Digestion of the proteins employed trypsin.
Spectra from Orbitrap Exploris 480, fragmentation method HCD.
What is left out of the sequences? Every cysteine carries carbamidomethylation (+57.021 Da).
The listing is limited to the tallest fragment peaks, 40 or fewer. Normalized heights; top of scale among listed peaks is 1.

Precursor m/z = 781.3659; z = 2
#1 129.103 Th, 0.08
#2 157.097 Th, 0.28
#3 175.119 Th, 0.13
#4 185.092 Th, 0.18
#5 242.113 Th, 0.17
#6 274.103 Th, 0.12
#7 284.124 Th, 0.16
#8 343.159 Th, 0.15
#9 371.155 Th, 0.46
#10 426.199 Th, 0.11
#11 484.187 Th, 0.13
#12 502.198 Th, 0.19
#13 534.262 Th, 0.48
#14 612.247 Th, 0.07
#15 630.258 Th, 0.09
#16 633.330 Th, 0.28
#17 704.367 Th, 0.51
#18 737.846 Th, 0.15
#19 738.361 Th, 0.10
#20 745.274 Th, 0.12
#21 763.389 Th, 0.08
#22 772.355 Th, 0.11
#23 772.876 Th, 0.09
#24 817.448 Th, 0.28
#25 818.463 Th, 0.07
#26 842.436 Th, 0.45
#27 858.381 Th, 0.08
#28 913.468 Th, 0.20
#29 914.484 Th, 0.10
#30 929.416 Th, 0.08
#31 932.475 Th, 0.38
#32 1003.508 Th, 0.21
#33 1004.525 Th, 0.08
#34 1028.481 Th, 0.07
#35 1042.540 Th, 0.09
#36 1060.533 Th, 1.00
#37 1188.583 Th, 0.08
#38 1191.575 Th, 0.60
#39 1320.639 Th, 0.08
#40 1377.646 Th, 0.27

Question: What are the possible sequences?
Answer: SPGEMGADIAVGSSQR (prob. 0.99)

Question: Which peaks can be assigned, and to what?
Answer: a2+ at 157.097, y1+ at 175.119, b2+ at 185.092, b3+ at 242.113, int. PGE at 284.124, a4+ at 343.159, b4+ at 371.155, b5-H2O+ at 484.187, b5+ at 502.198, y5+ at 534.262, b7-H2O+ at 612.247, b7+ at 630.258, y6+ at 633.330, y7+ at 704.367, y15++ at 737.846, b8+ at 745.274, precursor-H2O++ at 772.355, y8+ at 817.448, b9+ at 858.381, y9-H2O+ at 914.484, b10+ at 929.416, y9+ at 932.475, y10+ at 1003.508, b11+ at 1028.481, y11-H2O+ at 1042.540, y11+ at 1060.533, y12+ at 1191.575, y13+ at 1320.639, y14+ at 1377.646

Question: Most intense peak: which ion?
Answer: m/z 1060.533 is identified as y11+, representing the last 11 residues (GADIAVGSSQR), charge 1+.

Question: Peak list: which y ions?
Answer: y1, y5, y6, y7, y8, y9, y10, y11, y12, y13, y14 and y15.

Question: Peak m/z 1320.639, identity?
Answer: What appears at m/z 1320.639 is y13+, namely the last 13 residues (EMGADIAVGSSQR), charge 1+.